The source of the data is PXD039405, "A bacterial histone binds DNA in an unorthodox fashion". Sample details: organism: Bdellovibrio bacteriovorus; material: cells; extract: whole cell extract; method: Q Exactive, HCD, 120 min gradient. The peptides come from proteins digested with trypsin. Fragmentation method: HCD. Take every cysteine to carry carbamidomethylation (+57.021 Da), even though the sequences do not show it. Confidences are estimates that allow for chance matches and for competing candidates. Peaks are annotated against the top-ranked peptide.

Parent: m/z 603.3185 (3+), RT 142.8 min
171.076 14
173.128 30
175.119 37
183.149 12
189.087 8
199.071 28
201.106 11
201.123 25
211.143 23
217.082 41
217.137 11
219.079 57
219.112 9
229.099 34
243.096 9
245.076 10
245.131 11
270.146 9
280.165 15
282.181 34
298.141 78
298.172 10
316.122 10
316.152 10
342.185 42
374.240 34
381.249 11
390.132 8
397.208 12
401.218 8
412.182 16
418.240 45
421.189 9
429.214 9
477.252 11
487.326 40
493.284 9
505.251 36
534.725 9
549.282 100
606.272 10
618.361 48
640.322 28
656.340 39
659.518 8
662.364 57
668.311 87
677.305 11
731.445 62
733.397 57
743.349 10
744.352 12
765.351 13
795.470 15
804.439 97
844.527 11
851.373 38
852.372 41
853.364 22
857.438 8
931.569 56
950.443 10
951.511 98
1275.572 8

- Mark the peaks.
  * 175.119 = y(1) +R
* 418.240 = y(4) +TAA
* 549.282 = y(5) +M
* 662.364 = y(6) +L
* 733.397 = y(7) +A
* 804.439 = y(8) +A
* 951.511 = y(9) +F
* 217.082 = b(2) +DT
* 316.152 = b(3) +V
* 744.352 = b(8)
* 857.438 = b(9) +I
* 401.218 = y(4)-17
* 199.071 = b(2)-18
* 298.141 = b(3)-18
* 189.087 = a(2)

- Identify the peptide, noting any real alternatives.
  - DTVLSGGNIFAALMTAAR 99%

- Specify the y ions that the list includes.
  y1, y4, y5, y6, y7, y8 and y9.

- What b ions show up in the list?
  b2, b3, b8 and b9.